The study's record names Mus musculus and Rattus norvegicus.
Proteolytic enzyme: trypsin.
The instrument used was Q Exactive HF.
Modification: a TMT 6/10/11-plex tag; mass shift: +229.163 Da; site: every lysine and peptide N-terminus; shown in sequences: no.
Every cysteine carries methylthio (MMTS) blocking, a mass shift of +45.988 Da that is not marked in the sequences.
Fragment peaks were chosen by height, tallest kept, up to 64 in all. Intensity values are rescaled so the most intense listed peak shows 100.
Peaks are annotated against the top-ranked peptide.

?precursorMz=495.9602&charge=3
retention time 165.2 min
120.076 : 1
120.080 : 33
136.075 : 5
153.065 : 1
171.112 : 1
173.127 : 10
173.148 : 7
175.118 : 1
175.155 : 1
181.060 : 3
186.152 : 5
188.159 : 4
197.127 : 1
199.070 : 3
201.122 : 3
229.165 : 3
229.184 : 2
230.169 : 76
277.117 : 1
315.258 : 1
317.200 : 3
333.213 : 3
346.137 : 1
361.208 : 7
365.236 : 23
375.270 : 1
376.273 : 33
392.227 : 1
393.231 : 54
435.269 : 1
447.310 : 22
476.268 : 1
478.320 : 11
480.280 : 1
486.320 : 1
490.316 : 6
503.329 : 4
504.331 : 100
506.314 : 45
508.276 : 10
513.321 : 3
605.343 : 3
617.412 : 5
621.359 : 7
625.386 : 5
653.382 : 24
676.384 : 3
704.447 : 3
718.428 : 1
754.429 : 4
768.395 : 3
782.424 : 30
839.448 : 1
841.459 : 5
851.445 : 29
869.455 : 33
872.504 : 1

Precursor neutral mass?
It is 1484.859 Da, since (m/z − 1.00728) × 3 gives that value.

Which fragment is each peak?
F immonium (120.080), Y immonium (136.075), internal IG (171.112), internal SI-28 (173.127), internal SI (201.122), cleaved tag (230.169), internal FE (277.117), a1 (365.236), y1 (376.273), b1 (393.231), y2 (447.310), a2 (478.320), y3-18 (486.320), y3 (504.331), b2 (506.314), y4 (617.412), a3 (625.386), b3 (653.382), y5 (704.447), a4 (754.429), b4 (782.424), a5 (841.459), b5-18 (851.445), b5 (869.455)

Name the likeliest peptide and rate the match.
YIFESIGAK
Chance of being right: 0.99

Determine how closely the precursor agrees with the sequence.
Using the theoretical m/z of 495.9621, one obtains an error of -3.8 ppm.

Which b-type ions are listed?
b1, b2, b3, b4 and b5.